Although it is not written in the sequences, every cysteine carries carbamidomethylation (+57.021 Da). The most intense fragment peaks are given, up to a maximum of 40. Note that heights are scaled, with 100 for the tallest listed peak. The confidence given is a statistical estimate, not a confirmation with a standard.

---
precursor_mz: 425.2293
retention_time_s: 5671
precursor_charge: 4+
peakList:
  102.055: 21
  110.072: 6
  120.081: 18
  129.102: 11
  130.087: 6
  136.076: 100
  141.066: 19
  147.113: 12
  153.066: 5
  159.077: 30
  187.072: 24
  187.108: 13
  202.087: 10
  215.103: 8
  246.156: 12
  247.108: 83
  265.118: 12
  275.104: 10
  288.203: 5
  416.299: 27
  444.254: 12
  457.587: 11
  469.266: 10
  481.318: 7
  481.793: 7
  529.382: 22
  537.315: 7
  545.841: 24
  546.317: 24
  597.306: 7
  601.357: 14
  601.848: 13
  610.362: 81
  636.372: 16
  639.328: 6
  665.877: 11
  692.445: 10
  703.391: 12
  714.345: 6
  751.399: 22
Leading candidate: EYGEEERLYIIRK, firm, 99%
Formula: C76H120N20O24; Calculated monoisotopic mass: 1696.8784 Da; Precursor error: +5.7 ppm; Explained intensity: 61%; Bonds covered: 8 of 12; From protein: DnaJ homolog subfamily C member 25 (DNAJC25, Q9H1X3); Protein positions: 276-288; Measured neutral mass: 1696.888 Da
Explained peaks:
ion	m/z
y1	147.113
y3	416.299
y4	529.382
y5	692.445
y7^2	481.318
y8^2	545.841
y9^2	610.362
y11^2	703.391
y11^3	469.266
y1-H2O	129.102
y1-NH3	130.087
y9-H2O^2	601.357
y9-NH3^2	601.848
y10-H2O^2	665.877
b2-H2O	275.104
a1	102.055
a2	265.118
internal-GE-CO	159.077
internal-GE	187.072
Imm-Y	136.076

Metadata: In terms of species, the sample is from Homo sapiens. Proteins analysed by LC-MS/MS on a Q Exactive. Conditions of this sample: method: Q Exactive, LC-MS/MS. The digest was prepared with trypsin. Fragmentation mode: HCD.